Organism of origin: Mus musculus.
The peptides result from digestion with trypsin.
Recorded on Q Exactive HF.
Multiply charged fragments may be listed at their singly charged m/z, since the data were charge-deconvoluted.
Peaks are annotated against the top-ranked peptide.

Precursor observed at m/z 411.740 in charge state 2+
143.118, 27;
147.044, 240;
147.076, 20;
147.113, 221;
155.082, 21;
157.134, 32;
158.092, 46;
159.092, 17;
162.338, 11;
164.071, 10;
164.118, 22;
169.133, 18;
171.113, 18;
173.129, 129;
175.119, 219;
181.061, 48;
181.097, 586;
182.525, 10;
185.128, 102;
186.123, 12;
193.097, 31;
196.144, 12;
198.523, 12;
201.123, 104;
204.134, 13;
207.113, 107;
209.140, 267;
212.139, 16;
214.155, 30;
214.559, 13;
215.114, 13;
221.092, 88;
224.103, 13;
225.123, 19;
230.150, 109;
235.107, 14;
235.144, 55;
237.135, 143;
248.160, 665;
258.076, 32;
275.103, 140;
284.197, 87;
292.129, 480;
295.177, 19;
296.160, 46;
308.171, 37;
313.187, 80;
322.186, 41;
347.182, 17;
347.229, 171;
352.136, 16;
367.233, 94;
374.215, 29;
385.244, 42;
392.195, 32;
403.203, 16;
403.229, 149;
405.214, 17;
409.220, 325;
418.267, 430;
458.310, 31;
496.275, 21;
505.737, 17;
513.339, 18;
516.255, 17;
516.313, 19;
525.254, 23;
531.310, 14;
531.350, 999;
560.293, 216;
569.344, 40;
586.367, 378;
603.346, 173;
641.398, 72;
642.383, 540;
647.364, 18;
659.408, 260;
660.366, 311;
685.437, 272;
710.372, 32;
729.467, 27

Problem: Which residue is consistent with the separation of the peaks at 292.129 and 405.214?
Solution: The gap equals 113.085 and corresponds to leucine or isoleucine (L/I), which has a residue mass of 113.084.

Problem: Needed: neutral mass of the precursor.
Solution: It comes to 821.465 Da, via (m/z − 1.00728) × 2.

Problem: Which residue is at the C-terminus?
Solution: Residue: lysine (K).

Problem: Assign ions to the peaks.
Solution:
ion	m/z
y1	147.113
y2	248.160
y3	347.229
y4	418.267
y5	531.350
y6	659.408
b2	292.129
b3	405.214
y2-H2O	230.150
y4-NH3²⁺	201.123
y5-H2O	513.339
y6-H2O	641.398
y6-NH3	642.383
b2-NH3	275.103
p-NH3²⁺	403.229
AV-CO internal	143.118
IA-CO internal	157.134
AV internal	171.113
IA internal	185.128
IAV internal	284.197
QIA internal	313.187
IAVT internal	385.244

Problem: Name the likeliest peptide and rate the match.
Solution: YQIAVTK
Probability: 0.95
Next best: none in contention

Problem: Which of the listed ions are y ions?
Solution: y1, y2, y3, y4, y5 and y6.